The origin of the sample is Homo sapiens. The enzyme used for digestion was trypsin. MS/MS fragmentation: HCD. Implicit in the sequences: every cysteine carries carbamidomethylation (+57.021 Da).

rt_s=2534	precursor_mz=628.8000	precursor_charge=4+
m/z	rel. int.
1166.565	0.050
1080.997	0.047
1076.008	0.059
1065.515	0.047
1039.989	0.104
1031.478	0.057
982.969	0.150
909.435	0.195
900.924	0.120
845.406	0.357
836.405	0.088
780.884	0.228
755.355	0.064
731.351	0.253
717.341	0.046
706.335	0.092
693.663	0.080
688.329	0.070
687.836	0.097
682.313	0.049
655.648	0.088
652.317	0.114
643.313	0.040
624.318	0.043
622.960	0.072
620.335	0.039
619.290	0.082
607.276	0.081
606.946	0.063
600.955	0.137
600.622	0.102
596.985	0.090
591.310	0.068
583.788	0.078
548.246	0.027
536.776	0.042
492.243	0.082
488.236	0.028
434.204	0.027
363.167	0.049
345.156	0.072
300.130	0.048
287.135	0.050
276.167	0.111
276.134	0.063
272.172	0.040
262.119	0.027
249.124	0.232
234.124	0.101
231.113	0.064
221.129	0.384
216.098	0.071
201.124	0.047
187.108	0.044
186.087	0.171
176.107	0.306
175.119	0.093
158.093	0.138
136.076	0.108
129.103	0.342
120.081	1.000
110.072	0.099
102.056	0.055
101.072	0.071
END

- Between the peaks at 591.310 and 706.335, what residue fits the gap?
  Observed 115.025, residue mass 115.027, matched to aspartate (D).

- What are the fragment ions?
  175.119 (y1 +R); 276.167 (y2 +T); 492.243 (y4 +SE); 591.310 (y5 +V); 706.335 (y6 +D); 1065.515 (y10); 1166.565 (y11 +T); 583.788 (y11++); 652.317 (y12++ +H); 687.836 (y13++ +A); 731.351 (y14++ +S); 780.884 (y15++ +V); 845.406 (y16++ +E); 909.435 (y17++ +Q); 982.969 (y18++ +F); 655.648 (y18+++); 1039.989 (y19++ +N); 693.663 (y19+++); 717.341 (y20+++ +A); 755.355 (y21+++ +N); 249.124 (b2 +FT); 363.167 (b3 +N); 434.204 (b4 +A); 548.246 (b5 +N); 158.093 (y1-NH3); 688.329 (y6-H2O); 643.313 (y12-H2O++); 836.405 (y16-H2O++); 900.924 (y17-NH3++); 1031.478 (y19-NH3++); 231.113 (b2-H2O); 345.156 (b3-H2O); 221.129 (a2); 186.087 (internal-NA); 187.108 (internal-VS); 216.098 (internal-TN); 234.124 (internal-NF-CO); 262.119 (internal-NF); 276.134 (internal-FQ); 287.135 (internal-TNA); 300.130 (internal-NAN); 101.072 (imm Q); 102.056 (imm E); 110.072 (imm H); 120.081 (imm F)

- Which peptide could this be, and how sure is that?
  FTNANFQEVSAHTSSGKDVSETR [0.99]

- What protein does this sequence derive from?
  Protein AF-10 (MLLT10, P55197), residues 289 to 311.